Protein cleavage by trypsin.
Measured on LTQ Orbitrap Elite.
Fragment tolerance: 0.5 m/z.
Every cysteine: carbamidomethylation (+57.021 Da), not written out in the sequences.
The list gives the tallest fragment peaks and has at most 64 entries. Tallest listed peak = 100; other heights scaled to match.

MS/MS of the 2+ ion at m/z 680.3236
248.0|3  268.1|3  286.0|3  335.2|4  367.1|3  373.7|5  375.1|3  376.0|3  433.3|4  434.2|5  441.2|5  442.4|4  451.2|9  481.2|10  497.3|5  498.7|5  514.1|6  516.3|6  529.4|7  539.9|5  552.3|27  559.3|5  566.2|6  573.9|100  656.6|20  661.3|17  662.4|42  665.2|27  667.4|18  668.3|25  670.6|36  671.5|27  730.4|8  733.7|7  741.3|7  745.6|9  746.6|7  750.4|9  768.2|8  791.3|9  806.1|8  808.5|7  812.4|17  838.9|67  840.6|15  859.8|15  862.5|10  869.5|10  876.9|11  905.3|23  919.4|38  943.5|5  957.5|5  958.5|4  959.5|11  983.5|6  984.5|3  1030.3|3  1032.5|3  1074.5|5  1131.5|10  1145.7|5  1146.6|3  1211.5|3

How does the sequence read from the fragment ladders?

With m/z 680.3236 and charge 2+, the precursor has a neutral mass of 1358.633 Da.

Here is the y series, read from the C-terminus and starting from water plus a proton (19.018):
y? 367.1: +348.1 = a gap of unknown composition
y? 481.2: +114.1 = N
y? 552.3: +71.1 = A
y? 665.2: +112.9 = L/I
y? 812.4: +147.2 = F
y? 959.5: +147.1 = F
y? 1074.5: +115.0 = D
y? 1131.5: +57.0 = G
From the last y ion to the intact peptide (MH+): 228.1 = possibly D + L/I, or E + V, or M + P, or N + N

Combined: {228.1}GDFFLAN{348.1}. These steps give only the mass of each gap. L stands for leucine or isoleucine, which have the same mass.

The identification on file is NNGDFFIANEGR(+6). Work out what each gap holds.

NN weighs 228.086, for the gap of 228.1.
EGR(+6) weighs 348.185, for the gap of 348.1.
The whole peptide comes to 1358.631 Da, against 1358.633 measured.

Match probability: 99%
Peaks accounted for:
y_3 367.1
y_4 481.2
y_5 552.3
y_6 665.2
y_7 812.4
y_8 959.5
y_9 1074.5
y_10 1131.5
y_10(2+) 566.2
b_3 286.0
b_3-H2O 268.1
b_7-NH3 791.3